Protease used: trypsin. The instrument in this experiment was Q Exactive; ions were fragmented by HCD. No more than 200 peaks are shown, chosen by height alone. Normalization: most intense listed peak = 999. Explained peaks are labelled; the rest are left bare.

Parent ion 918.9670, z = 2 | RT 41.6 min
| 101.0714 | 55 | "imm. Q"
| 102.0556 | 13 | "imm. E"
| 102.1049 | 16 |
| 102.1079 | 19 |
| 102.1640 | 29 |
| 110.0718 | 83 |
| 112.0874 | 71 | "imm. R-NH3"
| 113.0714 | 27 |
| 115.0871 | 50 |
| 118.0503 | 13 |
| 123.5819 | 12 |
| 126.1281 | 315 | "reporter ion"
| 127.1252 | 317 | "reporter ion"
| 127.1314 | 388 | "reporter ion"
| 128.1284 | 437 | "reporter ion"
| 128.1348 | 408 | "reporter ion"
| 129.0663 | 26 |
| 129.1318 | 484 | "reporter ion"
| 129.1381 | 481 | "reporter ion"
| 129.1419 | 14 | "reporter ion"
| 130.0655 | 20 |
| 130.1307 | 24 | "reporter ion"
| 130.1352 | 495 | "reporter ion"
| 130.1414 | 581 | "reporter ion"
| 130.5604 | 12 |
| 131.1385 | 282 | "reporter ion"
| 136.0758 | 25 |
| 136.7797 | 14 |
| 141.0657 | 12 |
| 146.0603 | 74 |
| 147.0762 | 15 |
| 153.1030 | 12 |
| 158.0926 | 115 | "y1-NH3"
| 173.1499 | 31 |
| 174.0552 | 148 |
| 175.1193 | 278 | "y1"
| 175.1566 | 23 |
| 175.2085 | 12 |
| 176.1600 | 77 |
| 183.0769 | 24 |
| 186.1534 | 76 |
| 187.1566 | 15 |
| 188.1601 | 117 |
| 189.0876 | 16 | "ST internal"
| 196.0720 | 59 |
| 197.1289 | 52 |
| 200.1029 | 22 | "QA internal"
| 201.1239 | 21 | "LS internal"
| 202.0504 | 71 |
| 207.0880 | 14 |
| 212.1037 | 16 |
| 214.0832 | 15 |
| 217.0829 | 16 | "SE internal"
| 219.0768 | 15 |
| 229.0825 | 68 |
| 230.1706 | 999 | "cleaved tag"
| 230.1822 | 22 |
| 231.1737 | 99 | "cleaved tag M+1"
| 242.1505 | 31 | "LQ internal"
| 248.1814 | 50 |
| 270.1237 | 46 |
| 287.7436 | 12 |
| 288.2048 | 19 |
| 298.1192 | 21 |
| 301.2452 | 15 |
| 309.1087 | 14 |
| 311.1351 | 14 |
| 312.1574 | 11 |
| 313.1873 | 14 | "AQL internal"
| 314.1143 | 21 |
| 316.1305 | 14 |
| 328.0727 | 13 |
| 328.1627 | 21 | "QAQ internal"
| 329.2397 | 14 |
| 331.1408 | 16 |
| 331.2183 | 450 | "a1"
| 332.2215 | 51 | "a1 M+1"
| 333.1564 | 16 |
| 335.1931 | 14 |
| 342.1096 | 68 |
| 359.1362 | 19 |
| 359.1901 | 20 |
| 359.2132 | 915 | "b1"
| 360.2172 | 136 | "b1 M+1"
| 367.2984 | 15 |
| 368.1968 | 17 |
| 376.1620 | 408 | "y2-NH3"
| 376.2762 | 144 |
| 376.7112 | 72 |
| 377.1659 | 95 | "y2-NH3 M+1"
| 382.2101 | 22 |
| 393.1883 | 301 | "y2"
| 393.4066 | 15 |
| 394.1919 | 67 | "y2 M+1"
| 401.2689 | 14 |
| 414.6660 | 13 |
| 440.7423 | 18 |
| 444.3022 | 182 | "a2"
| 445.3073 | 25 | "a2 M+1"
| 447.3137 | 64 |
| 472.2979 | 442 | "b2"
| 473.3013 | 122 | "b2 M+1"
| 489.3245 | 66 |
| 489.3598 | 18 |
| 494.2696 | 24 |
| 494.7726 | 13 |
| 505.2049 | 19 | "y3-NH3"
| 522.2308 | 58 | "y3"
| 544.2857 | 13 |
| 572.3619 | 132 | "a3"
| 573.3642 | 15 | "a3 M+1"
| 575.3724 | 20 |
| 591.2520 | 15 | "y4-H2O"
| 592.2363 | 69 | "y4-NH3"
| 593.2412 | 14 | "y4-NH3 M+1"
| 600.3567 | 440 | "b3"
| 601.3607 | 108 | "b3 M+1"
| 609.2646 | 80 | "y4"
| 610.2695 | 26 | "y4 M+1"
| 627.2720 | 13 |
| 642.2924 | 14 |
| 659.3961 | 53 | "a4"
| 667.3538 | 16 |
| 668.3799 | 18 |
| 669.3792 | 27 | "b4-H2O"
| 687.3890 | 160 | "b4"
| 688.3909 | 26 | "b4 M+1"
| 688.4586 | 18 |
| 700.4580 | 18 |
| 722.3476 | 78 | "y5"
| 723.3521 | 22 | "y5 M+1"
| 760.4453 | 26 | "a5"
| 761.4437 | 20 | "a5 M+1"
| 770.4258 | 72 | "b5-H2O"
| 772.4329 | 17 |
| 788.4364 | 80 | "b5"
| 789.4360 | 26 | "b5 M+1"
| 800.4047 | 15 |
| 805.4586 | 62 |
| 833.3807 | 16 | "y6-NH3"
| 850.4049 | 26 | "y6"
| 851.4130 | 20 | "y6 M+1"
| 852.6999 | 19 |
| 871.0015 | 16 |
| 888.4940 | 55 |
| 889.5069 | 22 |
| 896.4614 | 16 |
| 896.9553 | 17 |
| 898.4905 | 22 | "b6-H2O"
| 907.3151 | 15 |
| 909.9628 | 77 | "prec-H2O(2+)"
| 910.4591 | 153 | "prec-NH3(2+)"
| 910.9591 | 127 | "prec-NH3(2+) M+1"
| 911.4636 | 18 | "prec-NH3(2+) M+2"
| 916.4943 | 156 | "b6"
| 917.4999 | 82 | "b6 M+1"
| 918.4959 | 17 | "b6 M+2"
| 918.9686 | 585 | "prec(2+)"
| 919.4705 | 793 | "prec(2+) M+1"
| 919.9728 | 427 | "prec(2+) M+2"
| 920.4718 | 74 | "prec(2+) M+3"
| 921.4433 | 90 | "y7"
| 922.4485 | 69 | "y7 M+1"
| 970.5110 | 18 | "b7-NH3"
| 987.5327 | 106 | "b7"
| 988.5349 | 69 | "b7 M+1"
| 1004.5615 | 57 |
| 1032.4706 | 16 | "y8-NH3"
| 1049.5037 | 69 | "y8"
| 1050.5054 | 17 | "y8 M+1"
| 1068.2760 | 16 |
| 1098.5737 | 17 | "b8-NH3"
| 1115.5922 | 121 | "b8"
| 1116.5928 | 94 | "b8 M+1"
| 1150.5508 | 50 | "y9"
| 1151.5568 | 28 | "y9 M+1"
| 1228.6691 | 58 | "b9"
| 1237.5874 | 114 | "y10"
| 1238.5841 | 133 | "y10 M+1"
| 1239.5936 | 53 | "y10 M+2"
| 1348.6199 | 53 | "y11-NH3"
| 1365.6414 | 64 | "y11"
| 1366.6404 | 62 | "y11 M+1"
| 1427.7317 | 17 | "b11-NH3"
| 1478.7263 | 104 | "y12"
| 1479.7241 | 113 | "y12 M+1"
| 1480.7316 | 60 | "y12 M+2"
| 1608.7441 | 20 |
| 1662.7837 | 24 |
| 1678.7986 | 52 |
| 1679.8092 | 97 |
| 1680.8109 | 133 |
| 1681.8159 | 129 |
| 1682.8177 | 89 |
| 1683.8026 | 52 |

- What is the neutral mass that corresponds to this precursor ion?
  1835.919 Da = 2 × (m/z − 1.00728).

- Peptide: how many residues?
  13 residues.

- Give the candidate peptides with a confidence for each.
  (tmt)-ELQSTQAQLSEW(diox)R
Chance of being right: 0.90

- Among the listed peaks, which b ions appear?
  b1, b2, b3, b4, b5, b6, b7, b8 and b9.

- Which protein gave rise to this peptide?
  Myosin-14 (Myh14, Q6URW6), residues 1386 to 1398.

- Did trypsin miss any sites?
  The peptide contains none.